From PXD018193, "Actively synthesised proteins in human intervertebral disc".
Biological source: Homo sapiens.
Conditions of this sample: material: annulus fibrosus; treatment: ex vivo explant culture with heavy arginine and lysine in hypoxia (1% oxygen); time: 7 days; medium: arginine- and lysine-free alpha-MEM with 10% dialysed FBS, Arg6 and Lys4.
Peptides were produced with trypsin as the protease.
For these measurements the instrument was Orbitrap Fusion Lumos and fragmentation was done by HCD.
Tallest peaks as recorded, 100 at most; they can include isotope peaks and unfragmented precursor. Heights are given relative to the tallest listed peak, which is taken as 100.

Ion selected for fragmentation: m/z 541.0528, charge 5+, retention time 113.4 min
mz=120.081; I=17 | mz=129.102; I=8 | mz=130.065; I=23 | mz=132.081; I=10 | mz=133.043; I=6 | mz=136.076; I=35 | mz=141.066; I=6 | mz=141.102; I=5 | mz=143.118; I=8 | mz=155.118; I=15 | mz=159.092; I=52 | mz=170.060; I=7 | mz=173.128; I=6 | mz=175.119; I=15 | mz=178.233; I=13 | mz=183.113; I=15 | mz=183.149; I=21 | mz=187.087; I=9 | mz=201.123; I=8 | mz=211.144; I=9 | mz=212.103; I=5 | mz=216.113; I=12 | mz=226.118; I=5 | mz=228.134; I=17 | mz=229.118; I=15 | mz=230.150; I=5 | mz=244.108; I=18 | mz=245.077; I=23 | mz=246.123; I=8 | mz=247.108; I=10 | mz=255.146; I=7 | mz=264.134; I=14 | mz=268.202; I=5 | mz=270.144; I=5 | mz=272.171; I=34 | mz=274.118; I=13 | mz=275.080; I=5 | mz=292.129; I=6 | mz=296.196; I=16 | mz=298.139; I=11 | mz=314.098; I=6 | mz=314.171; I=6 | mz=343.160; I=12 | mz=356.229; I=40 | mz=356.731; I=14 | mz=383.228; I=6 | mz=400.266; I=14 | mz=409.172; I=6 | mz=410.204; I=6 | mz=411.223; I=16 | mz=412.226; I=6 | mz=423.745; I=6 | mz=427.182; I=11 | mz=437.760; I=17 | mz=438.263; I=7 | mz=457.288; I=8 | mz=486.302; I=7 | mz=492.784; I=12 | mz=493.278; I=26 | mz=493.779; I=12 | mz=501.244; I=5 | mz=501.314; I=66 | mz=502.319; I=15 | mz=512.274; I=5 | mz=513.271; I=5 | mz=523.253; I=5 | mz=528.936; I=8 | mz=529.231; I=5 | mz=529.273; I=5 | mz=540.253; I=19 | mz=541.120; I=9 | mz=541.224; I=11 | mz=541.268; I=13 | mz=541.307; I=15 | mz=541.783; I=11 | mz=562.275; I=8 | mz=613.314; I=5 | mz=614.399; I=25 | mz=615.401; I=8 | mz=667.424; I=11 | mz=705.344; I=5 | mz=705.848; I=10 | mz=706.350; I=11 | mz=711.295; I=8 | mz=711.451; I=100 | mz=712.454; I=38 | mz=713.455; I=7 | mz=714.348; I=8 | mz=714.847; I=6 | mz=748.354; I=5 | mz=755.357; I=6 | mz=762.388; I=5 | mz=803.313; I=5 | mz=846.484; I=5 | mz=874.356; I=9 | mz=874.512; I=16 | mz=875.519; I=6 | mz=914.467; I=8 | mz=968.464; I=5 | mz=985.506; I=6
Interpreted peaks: 175.119 = y1; 272.171 = y2; 400.266 = y3; 501.314 = y4; 614.399 = y5; 711.451 = y6; 356.229 = y6++; 874.512 = y7; 437.760 = y7++; 528.936 = y14+++; 228.134 = b3; 343.160 = b4; 803.313 = b7; 874.356 = b8; 255.146 = y2-NH3; 492.784 = y8-H2O++; 493.278 = y8-NH3++; 173.128 = int. LS-CO; 183.113 = int. LS-H2O; 183.149 = int. PI-CO; 201.123 = int. LS; 211.144 = int. PI; 216.113 = int. GW-CO; 229.118 = int. LD; 230.150 = int. TK; 244.108 = int. GW; 264.134 = int. QY-CO; 275.080 = int. C[Carbamidomethyl]N; 292.129 = int. QY; 133.043 = imm C(cam); 136.076 = imm Y; 159.092 = imm W; 356.731 = y6++ M+1; 438.263 = y7++ M+1; 493.779 = y8-NH3++ M+1; 502.319 = y4 M+1; 529.273 = y14+++ M+1; 615.401 = y5 M+1; 712.454 = y6 M+1; 713.455 = y6 M+2; 875.519 = y7 M+1
Shortlist:
  GGLDWC[Carbamidomethyl]NAGWLSDGSVQYPITKPR + an aluminium ion in place of three protons (+23.958 Da) (site open)	0.90
From protein: Hyaluronan and proteoglycan link protein 1 (HAPLN1, P10915)
Observed mass: 2700.228 Da